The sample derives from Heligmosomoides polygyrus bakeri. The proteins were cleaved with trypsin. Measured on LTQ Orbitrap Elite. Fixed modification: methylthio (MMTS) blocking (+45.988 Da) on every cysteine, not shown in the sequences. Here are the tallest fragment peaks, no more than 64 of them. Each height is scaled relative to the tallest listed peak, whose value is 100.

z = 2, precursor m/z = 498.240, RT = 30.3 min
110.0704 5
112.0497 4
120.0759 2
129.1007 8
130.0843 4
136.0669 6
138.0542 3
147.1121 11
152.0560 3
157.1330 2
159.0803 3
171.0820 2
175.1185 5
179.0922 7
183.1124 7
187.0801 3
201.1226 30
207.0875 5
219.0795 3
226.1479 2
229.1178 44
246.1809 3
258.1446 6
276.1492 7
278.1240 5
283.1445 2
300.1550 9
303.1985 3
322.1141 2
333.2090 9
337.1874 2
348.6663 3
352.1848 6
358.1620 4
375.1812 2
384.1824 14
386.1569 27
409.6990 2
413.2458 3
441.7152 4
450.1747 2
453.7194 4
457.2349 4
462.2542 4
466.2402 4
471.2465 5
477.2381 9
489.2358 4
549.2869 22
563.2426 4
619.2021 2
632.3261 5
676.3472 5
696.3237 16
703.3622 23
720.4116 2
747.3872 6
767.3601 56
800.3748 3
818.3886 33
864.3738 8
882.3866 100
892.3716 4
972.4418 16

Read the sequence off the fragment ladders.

The precursor at m/z 498.240, charge 2+, has a neutral mass of 994.465 Da.

Beginning at water plus a proton (19.018), read the y ions from the C-terminus:
y1 147.1121: +128.0943 = K
y2 246.1809: +99.0688 = V
y3 333.2090: +87.0281 = S
y4 462.2542: +129.0452 = E
y5 549.2869: +87.0327 = S
y6 696.3237: +147.0368 = M(+15.99)
y7 767.3601: +71.0364 = A
y8 882.3866: +115.0265 = D
Intact peptide (MH+) less the final y ion: 113.09 = L/I

b-ion ladder, read starting at the N-terminus, from a single proton (1.007):
b2 229.1178: +228.1105 = a gap, perhaps D + L/I, or E + V, or M + P
b3 300.1550: +71.0372 = A

This spectrum was matched to IDAM[Oxidation]SESVK, which has a computed mass of 994.464 Da. Note that the steps do not separate L from I.

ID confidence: confident, 99%
Annotated peaks:
129.1007	y(1)-H2O
130.0843	y(1)-NH3
147.1121	y(1)
201.1226	a(2)
219.0795	int(AM[Oxidation])
229.1178	b(2)
246.1809	y(2)
300.1550	b(3)
333.2090	y(3)
348.6663	y(6)++
352.1848	y(7)-CH4SO++
375.1812	y(7)-H2O++
384.1824	y(7)++
462.2542	y(4)
466.2402	precursor-CH4SO++
489.2358	precursor-H2O++
549.2869	y(5)
632.3261	y(6)-CH4SO
696.3237	y(6)
703.3622	y(7)-CH4SO
767.3601	y(7)
818.3886	y(8)-CH4SO
864.3738	y(8)-H2O
882.3866	y(8)